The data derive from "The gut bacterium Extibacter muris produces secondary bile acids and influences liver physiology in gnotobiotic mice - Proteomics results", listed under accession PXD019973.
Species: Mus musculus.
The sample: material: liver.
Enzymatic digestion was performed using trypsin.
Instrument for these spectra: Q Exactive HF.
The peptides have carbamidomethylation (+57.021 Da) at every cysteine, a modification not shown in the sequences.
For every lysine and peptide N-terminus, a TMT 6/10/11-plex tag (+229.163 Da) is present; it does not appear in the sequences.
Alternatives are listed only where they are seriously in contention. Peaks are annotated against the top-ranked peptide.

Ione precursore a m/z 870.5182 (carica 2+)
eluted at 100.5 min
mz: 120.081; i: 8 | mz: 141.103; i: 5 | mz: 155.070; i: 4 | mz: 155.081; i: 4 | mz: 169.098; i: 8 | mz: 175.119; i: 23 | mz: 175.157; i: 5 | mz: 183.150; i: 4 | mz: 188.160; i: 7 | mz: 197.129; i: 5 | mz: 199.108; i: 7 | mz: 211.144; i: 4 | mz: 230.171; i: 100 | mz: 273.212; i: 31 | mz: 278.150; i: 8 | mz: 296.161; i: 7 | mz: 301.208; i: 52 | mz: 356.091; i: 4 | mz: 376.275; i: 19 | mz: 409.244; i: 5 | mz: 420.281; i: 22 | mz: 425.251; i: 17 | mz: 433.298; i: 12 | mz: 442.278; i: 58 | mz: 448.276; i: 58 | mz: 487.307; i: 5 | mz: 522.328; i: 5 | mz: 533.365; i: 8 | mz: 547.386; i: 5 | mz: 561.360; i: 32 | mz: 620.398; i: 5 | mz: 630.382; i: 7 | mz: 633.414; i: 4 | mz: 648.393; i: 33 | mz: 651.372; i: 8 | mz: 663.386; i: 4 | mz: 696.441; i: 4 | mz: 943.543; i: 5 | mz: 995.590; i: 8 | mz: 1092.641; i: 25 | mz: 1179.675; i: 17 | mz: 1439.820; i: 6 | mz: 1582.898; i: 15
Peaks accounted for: y1 = 175.12, y4 = 442.28, y9 = 995.59, y10 = 1092.64, y11 = 1179.68, y13 = 1439.82, b1 = 301.21, b2 = 448.28, b3 = 561.36, b4 = 648.39, b7 = 943.54, y4-NH3 = 425.25, b4-H2O = 630.38, a1 = 273.21, a2 = 420.28, a3 = 533.37, a4 = 620.40, int(GP) = 155.08, int(PL-CO) = 183.15, int(PT) = 199.11, int(PL) = 211.14, int(PPT-H2O) = 278.15, int(PPT) = 296.16, int(PPTL) = 409.24, int(PPTLL) = 522.33, int(PPTLLE) = 651.37, imm. F = 120.08, cleaved tag = 230.17
Top hit: AFLSPPTLLEGPLR
Conf.: 99%
PTMs: only the fixed ones; Chemical formula: C79[13C]4H135N18[15N]O21; Monoisotopic mass: 1739.0184 Da; Mass error: +2.0 ppm; Share of listed intensity explained: 84%; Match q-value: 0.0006; Species: Mus musculus; Measured neutral mass: 1739.022 Da; Residues the ladder does not order: P6-T7, L8-E10, G11-L13